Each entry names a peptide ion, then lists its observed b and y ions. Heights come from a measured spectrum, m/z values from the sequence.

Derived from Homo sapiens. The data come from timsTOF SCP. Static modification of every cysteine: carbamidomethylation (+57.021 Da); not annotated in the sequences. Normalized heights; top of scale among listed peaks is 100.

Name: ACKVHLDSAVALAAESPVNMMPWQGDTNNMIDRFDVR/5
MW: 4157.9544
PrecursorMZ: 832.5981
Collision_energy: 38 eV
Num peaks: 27
274.187 100 y2
360.170 41 b3
459.238 37 b4
491.742 62 b9(2+)
526.271 83 y8(2+)
536.283 55 y4
541.277 39 b10(2+)
576.795 72 b11(2+)
596.297 23 b5
633.337 50 b12(2+)
668.856 13 b13(2+)
690.838 47 y11(2+)
704.374 42 b14(2+)
709.381 34 b6
768.896 33 b15(2+)
776.862 37 y13(2+)
812.412 38 b16(2+)
824.408 28 b7
840.892 33 y14(2+)
911.440 20 b8
933.931 58 y15(2+)
967.494 33 b19(2+)
982.458 50 y16(2+)
982.477 27 b9
1047.978 60 y17(2+)
1081.546 33 b10
1336.704 30 b13

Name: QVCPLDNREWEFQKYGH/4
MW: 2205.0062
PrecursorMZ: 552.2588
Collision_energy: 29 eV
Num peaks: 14
228.134 60 b2
376.162 100 y3
388.165 49 b3
390.195 69 y6(2+)
492.240 50 b8(2+)
504.257 76 y4
547.756 74 y8(2+)
632.315 49 y5
714.322 51 b11(2+)
779.383 55 y6
804.863 87 y12(2+)
861.405 57 y13(2+)
908.426 21 y7
909.932 36 y14(2+)

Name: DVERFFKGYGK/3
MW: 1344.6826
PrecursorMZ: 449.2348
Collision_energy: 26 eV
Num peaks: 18
276.661 48 y5(2+)
344.145 28 b3
350.195 25 y6(2+)
367.198 91 y3
423.729 59 y7(2+)
424.219 38 y4
461.743 61 b7(2+)
490.253 47 b8(2+)
500.246 71 b4
501.780 69 y8(2+)
552.314 55 y5
566.301 100 y9(2+)
571.785 60 b9(2+)
615.835 71 y10(2+)
647.315 38 b5
699.382 37 y6
794.383 56 b6
922.478 25 b7

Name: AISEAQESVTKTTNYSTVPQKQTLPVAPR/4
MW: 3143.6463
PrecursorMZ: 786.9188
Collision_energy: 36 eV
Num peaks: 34
221.642 32 y4(2+)
270.169 26 y5(2+)
272.160 43 b3
272.172 28 y2
343.209 25 y3
401.203 29 b4
442.277 11 y4
472.240 29 b5
505.311 8 y9(2+)
539.330 100 y5
572.796 27 b11(2+)
600.299 20 b6
617.867 94 y11(2+)
652.414 35 y6
667.401 27 y12(2+)
717.925 22 y13(2+)
729.341 3 b7
753.462 23 y7
761.441 39 y14(2+)
812.397 19 b15(2+)
816.373 32 b8
842.973 18 y15(2+)
881.520 37 y8
899.994 4 y16(2+)
915.442 19 b9
950.518 15 y17(2+)
1001.042 19 y18(2+)
1009.615 24 y9
1065.089 28 y19(2+)
1115.613 10 y20(2+)
1137.674 21 y10
1234.727 9 y11
1245.632 13 b12
1247.127 16 b23(2+)

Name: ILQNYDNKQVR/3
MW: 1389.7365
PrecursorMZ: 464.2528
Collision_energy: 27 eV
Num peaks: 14
274.187 60 y2
322.696 47 y5(2+)
355.234 16 b3
402.246 61 y3
461.741 46 y7(2+)
518.762 100 y8(2+)
530.341 35 y4
582.791 59 y9(2+)
608.820 29 b10(2+)
639.333 17 y10(2+)
644.384 33 y5
759.411 42 y6
922.474 33 y7
1036.517 31 y8

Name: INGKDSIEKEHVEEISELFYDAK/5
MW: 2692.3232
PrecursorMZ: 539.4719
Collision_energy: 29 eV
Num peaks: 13
333.177 92 y3
496.240 13 y4
528.278 85 b5
543.279 58 y9(2+)
615.310 10 b6
626.320 64 b11(2+)
643.309 100 y5
672.322 10 y11(2+)
728.394 64 b7
740.376 22 b13(2+)
756.393 22 y6
804.897 49 b14(2+)
1238.598 26 b21(2+)

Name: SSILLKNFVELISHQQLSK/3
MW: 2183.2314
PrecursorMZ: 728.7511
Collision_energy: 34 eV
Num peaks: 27
234.145 38 y2
288.155 56 b3
347.229 37 y3
378.734 77 b7(2+)
401.239 50 b4
414.222 61 y7(2+)
470.764 86 y8(2+)
475.287 73 y4
501.803 66 b9(2+)
514.324 100 b5
527.306 8 y9(2+)
566.324 37 b10(2+)
591.828 56 y10(2+)
603.346 41 y5
740.405 35 y6
756.461 57 b7
771.917 85 y13(2+)
791.454 51 b14(2+)
827.437 77 y7
835.965 76 y14(2+)
855.483 41 b15(2+)
892.507 50 y15(2+)
903.530 22 b8
940.521 22 y8
1053.605 22 y9
1131.641 47 b10
1182.648 45 y10

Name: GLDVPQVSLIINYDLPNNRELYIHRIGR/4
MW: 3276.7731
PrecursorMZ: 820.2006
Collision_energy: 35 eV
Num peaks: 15
286.140 100 b3
385.208 62 b4
501.326 12 y4
514.312 62 y8(2+)
578.833 10 y9(2+)
610.320 55 b6
638.385 23 y5
709.388 55 b7
751.469 23 y6
819.453 48 y13(2+)
875.995 66 y14(2+)
909.504 49 b9
933.508 66 y15(2+)
1072.061 48 y17(2+)
1128.603 48 y18(2+)